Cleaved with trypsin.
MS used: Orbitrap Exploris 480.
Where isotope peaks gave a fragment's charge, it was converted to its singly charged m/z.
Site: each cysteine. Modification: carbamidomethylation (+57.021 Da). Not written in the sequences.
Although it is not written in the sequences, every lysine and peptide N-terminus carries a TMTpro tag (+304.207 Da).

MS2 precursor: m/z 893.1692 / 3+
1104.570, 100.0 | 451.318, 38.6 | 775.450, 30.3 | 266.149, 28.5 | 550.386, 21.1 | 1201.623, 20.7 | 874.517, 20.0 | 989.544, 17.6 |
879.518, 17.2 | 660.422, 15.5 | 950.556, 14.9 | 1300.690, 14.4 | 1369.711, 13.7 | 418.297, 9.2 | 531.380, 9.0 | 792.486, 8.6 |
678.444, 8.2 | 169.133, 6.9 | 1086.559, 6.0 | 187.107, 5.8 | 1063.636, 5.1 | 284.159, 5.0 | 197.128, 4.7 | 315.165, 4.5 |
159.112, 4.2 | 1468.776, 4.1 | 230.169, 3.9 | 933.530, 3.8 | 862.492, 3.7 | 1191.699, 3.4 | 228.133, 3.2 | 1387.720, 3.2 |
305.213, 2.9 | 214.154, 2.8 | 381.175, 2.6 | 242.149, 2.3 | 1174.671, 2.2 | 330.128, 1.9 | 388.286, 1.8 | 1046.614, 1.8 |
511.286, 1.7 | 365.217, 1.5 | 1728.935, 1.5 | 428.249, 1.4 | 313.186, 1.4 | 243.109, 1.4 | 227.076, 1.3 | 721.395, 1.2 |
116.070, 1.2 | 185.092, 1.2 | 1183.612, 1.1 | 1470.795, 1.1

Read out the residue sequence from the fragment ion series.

Precursor m/z = 893.1692, charge = 3+, neutral mass = 2676.486 Da.

y series, reading in from the C-terminus, initial value water plus a proton (19.018):
y1 451.318: +432.300 = K(+304.21)
y2 550.386: +99.068 = V
y3 678.444: +128.058 = Q
y4 792.486: +114.042 = N
y5 879.518: +87.032 = S
y6 950.556: +71.038 = A
y7 1063.636: +113.080 = L/I
y8 1191.699: +128.063 = Q
From the last y ion to the intact peptide (MH+): 1485.79 = a gap, left open

From the N-terminus, the b series, with one proton (1.007) as its origin:
b1 418.297: +417.290 = L/I with the terminal +304.21
b2 531.380: +113.083 = L/I
b3 660.422: +129.042 = E
b4 775.450: +115.028 = D
b5 874.517: +99.067 = V
b6 989.544: +115.027 = D
b7 1104.570: +115.026 = D
b8 1201.623: +97.053 = P
b9 1300.690: +99.067 = V
b10 1387.720: +87.030 = S

Joining the ladders at b 1387.720 and y 1191.699: 99.08 = V

The matched sequence, LLEDVDDPVSVQLASNQVK, has a theoretical mass of 2676.483 Da. These steps cannot tell L from I.

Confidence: firm, 99%
Fragment matches:
  159.112 int(VS-CO)
  169.133 int(PV-CO)
  187.107 int(VS)
  197.128 int(PV)
  214.154 int(QL-CO)
  228.133 int(VQ)
  242.149 int(QL)
  243.109 int(NQ)
  266.149 int(PVS-H2O)
  284.159 int(PVS)
  305.213 intact tag
  313.186 int(QLA)
  315.165 int(SVQ)
  330.128 int(DVD)
  418.297 b1
  428.249 int(SVQL)
  451.318 y1
  511.286 int(PVSVQ)
  531.380 b2
  550.386 y2
  660.422 b3
  678.444 y3
  775.450 b4
  792.486 y4
  862.492 y5-NH3
  874.517 b5
  879.518 y5
  933.530 y6-NH3
  950.556 y6
  989.544 b6
  1046.614 y7-NH3
  1063.636 y7
  1086.559 b7-H2O
  1104.570 b7
  1174.671 y8-NH3
  1183.612 b8-H2O
  1191.699 y8
  1201.623 b8
  1300.690 b9
  1369.711 b10-H2O
  1387.720 b10
  1468.776 b11-H2O